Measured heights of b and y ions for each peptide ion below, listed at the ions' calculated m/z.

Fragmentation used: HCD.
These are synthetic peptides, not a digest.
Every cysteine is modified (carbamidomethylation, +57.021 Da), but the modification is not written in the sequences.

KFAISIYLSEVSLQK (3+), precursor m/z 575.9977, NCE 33
147.113 9 y1
275.171 15 y2
276.171 3 b2
347.208 2 b3
388.255 13 y3
395.719 1 y7++
412.239 2 b7++
452.261 1 y8++
460.292 9 b4
475.287 41 y4
512.297 8 b9++
547.324 17 b5
574.356 41 y5
660.408 69 b6
703.398 26 y6
790.430 100 y7
823.471 57 b7
903.515 25 y8
936.555 8 b8
1023.587 2 b9
1066.578 6 y9
1152.630 3 b10

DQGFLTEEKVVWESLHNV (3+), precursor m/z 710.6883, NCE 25
118.086 1 y1
232.129 3 y2
244.093 42 b2
301.114 17 b3
369.188 7 y3
442.717 9 y7++
448.183 12 b4
482.272 2 y4
492.251 3 y8++
524.751 3 b9++
561.267 6 b5
569.304 13 y5
574.285 12 b10++
605.833 2 y10++
623.819 5 b11++
662.314 2 b6
670.354 4 y11++
698.347 13 y6
716.859 4 b12++
734.875 10 y12++
781.380 2 b13++
785.399 41 y13++
841.941 50 y14++
884.426 33 y7
915.475 17 y15++
920.400 2 b8
943.986 100 y16++
949.968 2 b16++
983.495 9 y8
1048.495 3 b9
1082.563 3 y9
1147.563 7 b10
1246.631 4 b11

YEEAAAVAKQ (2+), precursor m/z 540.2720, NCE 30
147.076 22 y1
275.171 25 y2
293.113 100 b2
346.208 37 y3
422.156 24 b3
445.277 22 y4
493.193 12 b4
516.314 27 y5
587.351 33 y6
635.267 9 b6
658.388 35 y7
787.431 75 y8
916.473 19 y9

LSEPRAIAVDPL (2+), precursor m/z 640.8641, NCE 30
201.123 2 b2
229.155 100 y2
344.182 19 y3
419.743 1 b8++
526.790 2 b10++
767.441 4 b7
838.478 7 b8
937.547 22 b9
951.562 3 y9
1052.573 72 b10

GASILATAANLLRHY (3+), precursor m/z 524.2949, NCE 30
129.066 12 b2
182.081 2 y1
216.098 16 b3
319.140 10 y2
329.182 7 b4
408.230 2 y6++
443.748 6 y7++
475.241 9 y3
479.267 10 y8++
529.791 29 y9++
565.309 61 y10++
588.325 10 y4
621.851 100 y11++
678.393 13 y12++
701.409 6 y5
721.909 28 y13++
815.452 13 y6
886.489 12 y7
957.526 10 y8
1058.574 8 y9
1129.611 5 y10
1242.695 2 y11

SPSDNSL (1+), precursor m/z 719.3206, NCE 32
185.092 92 b2
272.124 21 b3
387.151 88 b4
501.194 100 b5
588.226 42 b6
632.289 54 y6

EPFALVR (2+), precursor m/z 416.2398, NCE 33
175.119 52 y1
227.103 1 b2
274.187 45 y2
351.719 6 y6++
387.271 72 y3
458.309 98 y4
605.377 100 y5
702.430 3 y6

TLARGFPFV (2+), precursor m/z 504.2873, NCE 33
118.086 16 y1
215.139 5 b2
265.155 6 y2
323.687 6 b6++
362.207 11 y3
372.214 16 b7++
442.277 4 b4
499.299 4 b5
646.367 100 b6
722.398 2 y6
743.420 2 b7
793.436 29 y7
890.488 29 b8
906.520 3 y8

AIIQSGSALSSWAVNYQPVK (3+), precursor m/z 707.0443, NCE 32
147.113 39 y1
185.128 58 b2
246.181 9 y2
298.213 12 b3
343.234 100 y3
426.271 6 b4
471.293 8 y4
513.303 7 b5
634.356 21 y5
657.357 11 b7
728.394 20 b8
748.399 63 y6
841.478 17 b9
847.467 67 y7
918.504 74 y8
928.510 6 b10
968.002 4 y18++
1104.584 17 y9
1191.616 11 y10
1278.648 15 y11

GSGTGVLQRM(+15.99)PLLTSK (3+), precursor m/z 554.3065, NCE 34
145.061 44 b2
147.113 46 y1
202.082 3 b3
234.145 57 y2
303.130 11 b4
329.710 2 y6++
335.193 56 y3
360.151 3 b5
403.228 2 y7++
448.277 28 y4
481.279 25 y8++
545.308 33 y9++
561.361 9 y5
601.850 94 y10++
651.384 26 y11++
658.413 24 y6
679.895 100 y12++
730.419 26 y13++
758.929 49 y14++
805.449 5 y7
856.464 2 b9
1089.609 3 y9